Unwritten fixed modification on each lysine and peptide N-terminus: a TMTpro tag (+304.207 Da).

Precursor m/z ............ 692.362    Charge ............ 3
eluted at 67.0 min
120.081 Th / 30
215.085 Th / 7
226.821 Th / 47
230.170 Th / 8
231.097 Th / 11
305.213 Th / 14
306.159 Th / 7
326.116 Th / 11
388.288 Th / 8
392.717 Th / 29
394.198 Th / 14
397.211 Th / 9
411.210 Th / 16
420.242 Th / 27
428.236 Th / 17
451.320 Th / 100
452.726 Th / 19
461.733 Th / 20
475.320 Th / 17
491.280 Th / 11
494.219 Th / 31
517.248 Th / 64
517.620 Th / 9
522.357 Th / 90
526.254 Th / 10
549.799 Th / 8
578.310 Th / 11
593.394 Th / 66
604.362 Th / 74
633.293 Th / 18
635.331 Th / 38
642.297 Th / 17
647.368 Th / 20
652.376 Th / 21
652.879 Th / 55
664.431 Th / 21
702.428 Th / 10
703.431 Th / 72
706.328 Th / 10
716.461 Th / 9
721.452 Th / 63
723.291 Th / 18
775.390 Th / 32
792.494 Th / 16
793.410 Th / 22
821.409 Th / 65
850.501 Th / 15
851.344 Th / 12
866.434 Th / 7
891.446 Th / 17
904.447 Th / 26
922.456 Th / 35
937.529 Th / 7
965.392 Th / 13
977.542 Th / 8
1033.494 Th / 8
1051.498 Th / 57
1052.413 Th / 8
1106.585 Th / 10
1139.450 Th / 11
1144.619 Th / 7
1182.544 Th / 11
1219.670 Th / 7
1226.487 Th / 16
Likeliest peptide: N[Deamidated]ASGWTEMTAGAAAK
ID confidence: very strong, 99%
Mods: deamidation on N1
Share of listed intensity explained: 44%
Precursor neutral mass: 2074.064 Da
Stretches of unproven order: none
Explained peaks: 231.097 = TE internal | 305.213 = intact tag | 420.242 = b1 | 451.320 = y1 | 491.280 = b2 | 522.357 = y2 | 578.310 = b3 | 593.394 = y3 | 635.331 = b4 | 664.431 = y4 | 721.452 = y5 | 792.494 = y6 | 793.410 = a5 | 821.409 = b5 | 904.447 = b6-H2O | 922.456 = b6 | 1033.494 = b7-H2O | 1051.498 = b7 | 1182.544 = b8

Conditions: The protease here was trypsin. Mass spectrometer: Orbitrap Fusion Lumos.